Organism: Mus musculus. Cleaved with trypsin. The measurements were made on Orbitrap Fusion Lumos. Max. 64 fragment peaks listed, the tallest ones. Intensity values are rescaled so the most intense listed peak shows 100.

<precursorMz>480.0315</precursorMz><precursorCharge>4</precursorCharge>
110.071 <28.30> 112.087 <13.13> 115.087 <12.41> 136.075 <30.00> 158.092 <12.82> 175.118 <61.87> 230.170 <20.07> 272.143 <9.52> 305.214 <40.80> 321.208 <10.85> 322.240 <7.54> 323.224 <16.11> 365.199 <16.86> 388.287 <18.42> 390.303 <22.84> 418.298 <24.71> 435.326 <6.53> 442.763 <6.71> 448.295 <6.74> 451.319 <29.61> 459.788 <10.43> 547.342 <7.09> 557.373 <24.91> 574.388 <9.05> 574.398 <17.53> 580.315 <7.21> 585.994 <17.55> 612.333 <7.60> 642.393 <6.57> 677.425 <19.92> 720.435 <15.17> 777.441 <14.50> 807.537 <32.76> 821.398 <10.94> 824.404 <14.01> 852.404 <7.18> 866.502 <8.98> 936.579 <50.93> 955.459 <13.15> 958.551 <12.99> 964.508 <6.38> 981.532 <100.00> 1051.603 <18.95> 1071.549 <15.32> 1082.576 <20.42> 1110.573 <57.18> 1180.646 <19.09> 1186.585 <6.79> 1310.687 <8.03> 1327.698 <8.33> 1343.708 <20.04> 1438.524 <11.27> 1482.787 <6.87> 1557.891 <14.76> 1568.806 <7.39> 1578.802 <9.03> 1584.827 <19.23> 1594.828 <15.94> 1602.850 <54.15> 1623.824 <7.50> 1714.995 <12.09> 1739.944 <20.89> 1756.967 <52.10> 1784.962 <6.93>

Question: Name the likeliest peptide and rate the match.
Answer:
* [+304.2071]-IRYEDEISK[+304.2071]R	very high

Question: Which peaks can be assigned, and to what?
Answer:
- Imm-R-NH3, 112.09
- Imm-Y, 136.08
- y(1)-NH3, 158.09
- y(1), 175.12
- whole tag, 305.21
- a(1), 390.30
- b(1), 418.30
- y(5)-H2O²⁺, 459.79
- b(2)-NH3, 557.37
- b(2), 574.40
- b(7)²⁺, 612.33
- y(3)-NH3, 677.43
- b(3)-NH3, 720.44
- y(4), 807.54
- b(4), 866.50
- y(5), 936.58
- b(5)-NH3, 964.51
- b(5), 981.53
- y(6), 1051.60
- a(6), 1082.58
- b(6), 1110.57
- y(7), 1180.65
- b(8), 1310.69
- y(8), 1343.71
- y(9)-NH3, 1482.79

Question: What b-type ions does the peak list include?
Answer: b1, b2, b4, b5, b6, b7 and b8.

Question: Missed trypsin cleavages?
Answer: 2 in total, after R2 and K9.

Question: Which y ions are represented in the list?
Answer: y1, y4, y5, y6, y7 and y8.

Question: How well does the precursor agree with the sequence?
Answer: The calculated m/z comes out at 480.0317, for an error of -0.4 ppm.